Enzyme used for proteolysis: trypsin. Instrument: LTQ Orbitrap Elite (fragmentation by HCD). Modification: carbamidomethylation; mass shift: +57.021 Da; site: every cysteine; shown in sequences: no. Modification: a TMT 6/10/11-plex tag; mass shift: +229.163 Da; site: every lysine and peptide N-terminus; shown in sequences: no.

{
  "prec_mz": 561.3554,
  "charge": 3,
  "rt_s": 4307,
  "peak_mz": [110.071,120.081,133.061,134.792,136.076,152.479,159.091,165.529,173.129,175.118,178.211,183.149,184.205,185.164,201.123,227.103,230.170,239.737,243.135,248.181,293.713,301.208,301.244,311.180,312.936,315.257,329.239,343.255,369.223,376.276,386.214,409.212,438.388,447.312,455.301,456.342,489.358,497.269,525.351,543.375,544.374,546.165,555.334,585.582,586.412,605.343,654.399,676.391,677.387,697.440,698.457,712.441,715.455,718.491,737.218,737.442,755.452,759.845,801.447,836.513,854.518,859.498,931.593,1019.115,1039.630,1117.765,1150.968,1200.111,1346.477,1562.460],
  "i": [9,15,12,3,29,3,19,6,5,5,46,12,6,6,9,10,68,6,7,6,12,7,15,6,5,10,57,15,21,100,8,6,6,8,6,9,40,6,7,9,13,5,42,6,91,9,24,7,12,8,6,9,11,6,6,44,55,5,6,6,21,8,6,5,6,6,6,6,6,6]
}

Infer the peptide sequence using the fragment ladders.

Converting the precursor at m/z 561.3554 (3+) to neutral mass gives 1681.044 Da.

From a start of water plus a proton (19.018), the y ions read from the C-terminal end:
y1 376.276: +357.258 = K(+229.16)
y2 489.358: +113.082 = L/I
y3 586.412: +97.054 = P
y4 715.455: +129.043 = E
The last y ion falls 966.60 short of MH+, which corresponds to an unassigned stretch

b series, read from the N-terminus, starting from a proton (1.007):
b1 329.239: +328.232 = V with the terminal +229.16
b3 555.334: +226.095 = a gap, perhaps E + P
b4 654.399: +99.065 = V
b5 755.452: +101.053 = T
b6 854.518: +99.066 = V

The complement of y 715.455 lies 113.09 from b 854.518: L/I

Reading, N- to C-terminus: V[gap 226.095]VTVLEPLK (unresolved stretches are given as masses). Mass does not tell L from I, so L stands for either.

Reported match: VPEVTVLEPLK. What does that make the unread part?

Gap 226.095 -> PE (226.095)
Its calculated mass is 1681.043 Da, and the precursor gives 1681.044.

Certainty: confident, 99%
Labelled peaks: 173.129 [int(VT-28)] | 201.123 [int(VT)] | 227.103 [int(PE)] | 230.170 [whole tag] | 243.135 [int(LE)] | 293.713 [y3^2] | 301.244 [a1] | 329.239 [b1] | 376.276 [y1] | 455.301 [y6-18^2] | 489.358 [y2] | 555.334 [b3] | 586.412 [y3] | 654.399 [b4] | 697.440 [y4-18] | 715.455 [y4] | 737.442 [b5-18] | 755.452 [b5] | 836.513 [b6-18] | 854.518 [b6]